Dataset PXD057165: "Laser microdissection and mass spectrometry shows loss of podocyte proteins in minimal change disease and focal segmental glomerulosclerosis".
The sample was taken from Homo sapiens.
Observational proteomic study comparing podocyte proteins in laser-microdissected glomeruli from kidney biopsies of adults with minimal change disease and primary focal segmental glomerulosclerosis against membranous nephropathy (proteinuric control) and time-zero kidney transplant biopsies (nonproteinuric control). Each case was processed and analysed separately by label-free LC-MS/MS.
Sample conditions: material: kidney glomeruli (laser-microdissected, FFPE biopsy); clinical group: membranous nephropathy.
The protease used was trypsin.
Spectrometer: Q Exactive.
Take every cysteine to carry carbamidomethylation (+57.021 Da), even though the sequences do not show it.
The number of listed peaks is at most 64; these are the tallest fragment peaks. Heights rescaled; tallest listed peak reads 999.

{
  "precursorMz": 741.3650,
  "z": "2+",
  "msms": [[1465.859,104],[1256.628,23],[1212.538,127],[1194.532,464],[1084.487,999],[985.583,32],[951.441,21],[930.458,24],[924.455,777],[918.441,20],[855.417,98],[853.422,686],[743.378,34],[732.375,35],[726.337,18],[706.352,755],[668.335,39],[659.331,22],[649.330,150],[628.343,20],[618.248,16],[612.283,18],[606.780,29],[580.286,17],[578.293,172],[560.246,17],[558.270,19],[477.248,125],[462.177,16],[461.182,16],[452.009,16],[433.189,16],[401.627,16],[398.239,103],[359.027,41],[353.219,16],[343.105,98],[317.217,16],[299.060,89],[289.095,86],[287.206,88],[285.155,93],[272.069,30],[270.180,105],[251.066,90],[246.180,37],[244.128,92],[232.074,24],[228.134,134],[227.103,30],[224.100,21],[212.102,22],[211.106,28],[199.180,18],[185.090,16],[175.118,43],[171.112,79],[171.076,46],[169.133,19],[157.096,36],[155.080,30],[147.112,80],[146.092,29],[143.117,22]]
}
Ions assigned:
mz,ion
143.12,a2
147.11,y1
157.10,internal GV
171.11,b2
228.13,internal VQ
232.07,internal CA
246.18,y2
270.18,b3
285.16,internal GVQ
289.10,internal QC
317.22,y3
398.24,b4
477.25,y4
558.27,b5
578.29,y5
606.78,y11²⁺
612.28,b6-NH3
649.33,y6
706.35,y7
853.42,y8
924.46,y9
1084.49,y10
1194.53,y11-H2O
1212.54,y11
Candidate peptides:
1. LGVQCAFGATCAVK (secure, 99%)
Modified residues: only the fixed ones; Cleavages seen: 12 of 13; Precursor neutral mass: 1480.715 Da